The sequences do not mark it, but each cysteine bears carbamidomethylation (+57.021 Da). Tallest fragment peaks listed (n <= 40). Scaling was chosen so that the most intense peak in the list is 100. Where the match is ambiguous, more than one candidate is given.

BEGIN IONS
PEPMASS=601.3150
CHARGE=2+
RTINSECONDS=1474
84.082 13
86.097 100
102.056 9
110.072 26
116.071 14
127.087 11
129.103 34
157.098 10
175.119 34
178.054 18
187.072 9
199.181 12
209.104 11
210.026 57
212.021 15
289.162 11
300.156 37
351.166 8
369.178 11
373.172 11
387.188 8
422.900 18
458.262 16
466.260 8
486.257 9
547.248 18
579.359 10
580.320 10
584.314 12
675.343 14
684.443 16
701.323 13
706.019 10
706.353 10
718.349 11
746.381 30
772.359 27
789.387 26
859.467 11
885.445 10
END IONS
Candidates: {"ADLLAK(carb)EENR": "strong, 90%"}
Modifications: carbamylation on K6; Calculated monoisotopic mass: 1200.6099 Da; Precursor error: +4.6 ppm; Bond coverage: 7 of 9; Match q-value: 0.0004; Protein match: Outer membrane protein OprM (oprM, A0A0S4KS28); Measured neutral mass: 1200.615 Da; Residues the ladder does not order: A1-D2
Annotated peaks:
- 175.119: y1
- 289.162: y2
- 547.248: y4
- 718.349: y5
- 789.387: y6
- 187.072: b2
- 300.156: b3
- 701.323: y5-NH3
- 351.166: y5-NH3++
- 772.359: y6-NH3
- 885.445: y7-NH3
- 86.097: imm(L/I)
- 102.056: imm(E)

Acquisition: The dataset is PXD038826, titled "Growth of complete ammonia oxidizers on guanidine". The biological material was derived from Candidatus Nitrospira inopinata. The sample was digested using trypsin. Run on Q Exactive HF, fragmented with HCD.